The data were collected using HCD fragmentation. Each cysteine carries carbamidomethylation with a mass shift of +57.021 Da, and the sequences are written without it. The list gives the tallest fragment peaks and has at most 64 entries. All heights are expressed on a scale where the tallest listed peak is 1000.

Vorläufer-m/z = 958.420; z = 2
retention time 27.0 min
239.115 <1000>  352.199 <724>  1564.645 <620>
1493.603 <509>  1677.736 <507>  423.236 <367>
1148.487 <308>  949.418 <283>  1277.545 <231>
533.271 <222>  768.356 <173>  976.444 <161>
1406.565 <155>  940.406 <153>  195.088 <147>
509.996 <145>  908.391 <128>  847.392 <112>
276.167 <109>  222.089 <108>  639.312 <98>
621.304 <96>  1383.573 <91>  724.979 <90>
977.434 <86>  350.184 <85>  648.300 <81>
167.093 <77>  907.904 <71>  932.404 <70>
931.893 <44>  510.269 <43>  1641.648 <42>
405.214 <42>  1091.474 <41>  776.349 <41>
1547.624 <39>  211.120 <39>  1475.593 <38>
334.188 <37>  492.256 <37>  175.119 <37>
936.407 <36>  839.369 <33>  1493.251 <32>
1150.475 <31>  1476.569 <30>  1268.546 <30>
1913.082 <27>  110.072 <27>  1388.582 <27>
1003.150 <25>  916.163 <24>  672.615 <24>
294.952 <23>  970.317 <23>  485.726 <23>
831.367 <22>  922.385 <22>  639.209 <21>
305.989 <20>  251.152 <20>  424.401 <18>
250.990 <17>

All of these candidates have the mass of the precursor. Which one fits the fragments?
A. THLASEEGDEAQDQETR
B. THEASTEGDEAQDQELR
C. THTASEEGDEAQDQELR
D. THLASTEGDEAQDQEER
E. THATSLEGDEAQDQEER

A (THLASEEGDEAQDQETR). Matched b and y ions by option: 26 for A, 5 for B, 5 for C, 11 for D and 5 for E.

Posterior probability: 99%
Peak annotations: y1 +R at 175.12, y2 +T at 276.17, y3 +E at 405.21, y4 +Q at 533.27, y5 +D at 648.30, y6 +Q at 776.35, y7 +A at 847.39, y8 +E at 976.44, y9 +D at 1091.47, y10 +G at 1148.49, y11 +E at 1277.55, y12 +E at 1406.57, y13 +S at 1493.60, y14 +A at 1564.65, y15 +L at 1677.74, y15^2 at 839.37, y16^2 +H at 907.90, b2 +TH at 239.12, b3 +L at 352.20, b4 +A at 423.24, b5 +S at 510.27, b6 +E at 639.31, b7 +E at 768.36, b9 +GD at 940.41, b12 +EAQ at 1268.55, b13 +D at 1383.57, y13-H2O at 1475.59, y13-NH3 at 1476.57, y14-NH3 at 1547.62, b3-H2O at 334.19, b5-H2O at 492.26, b6-H2O at 621.30, b9-H2O at 922.39, a2 at 211.12, parent-H2O^2 at 949.42, internal-HL at 251.15, Imm-H at 110.07